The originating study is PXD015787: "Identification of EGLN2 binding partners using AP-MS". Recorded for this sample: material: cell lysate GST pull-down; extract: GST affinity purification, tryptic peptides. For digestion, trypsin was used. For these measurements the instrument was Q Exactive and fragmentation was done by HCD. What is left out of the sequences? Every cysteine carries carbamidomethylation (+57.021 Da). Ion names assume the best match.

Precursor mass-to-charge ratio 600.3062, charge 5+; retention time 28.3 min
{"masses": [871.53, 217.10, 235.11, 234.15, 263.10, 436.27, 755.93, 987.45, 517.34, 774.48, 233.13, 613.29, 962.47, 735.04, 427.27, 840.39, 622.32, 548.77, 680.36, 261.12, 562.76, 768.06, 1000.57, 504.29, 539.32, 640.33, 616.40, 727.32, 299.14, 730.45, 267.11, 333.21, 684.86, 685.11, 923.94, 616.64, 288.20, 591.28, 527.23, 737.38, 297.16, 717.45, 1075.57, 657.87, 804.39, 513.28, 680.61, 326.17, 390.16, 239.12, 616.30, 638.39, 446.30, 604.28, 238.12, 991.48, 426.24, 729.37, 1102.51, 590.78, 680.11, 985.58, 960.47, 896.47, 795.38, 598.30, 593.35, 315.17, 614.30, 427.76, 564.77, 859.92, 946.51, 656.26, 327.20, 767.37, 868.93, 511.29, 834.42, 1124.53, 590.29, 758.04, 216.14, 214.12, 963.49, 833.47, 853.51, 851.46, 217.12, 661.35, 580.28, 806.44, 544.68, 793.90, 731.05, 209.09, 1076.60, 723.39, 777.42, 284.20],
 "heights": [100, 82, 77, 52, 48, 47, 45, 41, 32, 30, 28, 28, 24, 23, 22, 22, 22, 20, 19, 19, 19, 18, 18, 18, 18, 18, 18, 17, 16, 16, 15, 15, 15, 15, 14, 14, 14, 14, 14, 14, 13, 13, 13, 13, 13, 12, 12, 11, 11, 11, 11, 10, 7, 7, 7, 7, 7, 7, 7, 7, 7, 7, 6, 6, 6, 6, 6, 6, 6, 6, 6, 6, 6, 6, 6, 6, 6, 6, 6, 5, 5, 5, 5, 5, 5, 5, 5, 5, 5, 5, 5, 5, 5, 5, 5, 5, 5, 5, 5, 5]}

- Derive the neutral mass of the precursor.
  First m/z − 1.00728, then × 5: 2996.495 Da.

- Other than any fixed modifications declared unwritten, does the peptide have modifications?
  No.

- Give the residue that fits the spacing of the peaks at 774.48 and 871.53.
  Here the gap is 97.05, a match for proline (P) with its residue mass of 97.05.

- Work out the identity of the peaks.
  [(216.14, "y2-H2O"), (217.12, "y2-NH3"), (234.15, "y2"), (235.11, "a2"), (263.10, "b2"), (284.20, "int VAL"), (297.16, "int EGK-H2O"), (315.17, "int EGK"), (326.17, "int PVE"), (333.21, "y3"), (390.16, "int PYE"), (427.27, "y9-H2O 2+"), (427.76, "y9-NH3 2+"), (436.27, "y9 2+"), (446.30, "y4"), (504.29, "y15 3+"), (511.29, "int PVEGK"), (517.34, "y5"), (527.23, "int PYEH"), (539.32, "int PGTVAL"), (593.35, "y12 2+"), (616.40, "y6"), (640.33, "int PVEGKE"), (657.87, "y13 2+"), (717.45, "y7"), (755.93, "y15 2+"), (774.48, "y8"), (806.44, "y16 2+"), (853.51, "y9-H2O"), (871.53, "y9"), (1000.57, "y10"), (1102.51, "b9")]

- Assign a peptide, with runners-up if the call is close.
  FDPYEHEALFHTPVEGKEPGTVALVSK [firm, 99%]
Looks chimeric with: VVQEDRFTTIHIQELACVSR, 4+, precursor 601.06. Ions: b3 327.20, y7 834.42, y8 962.47, y9 1075.57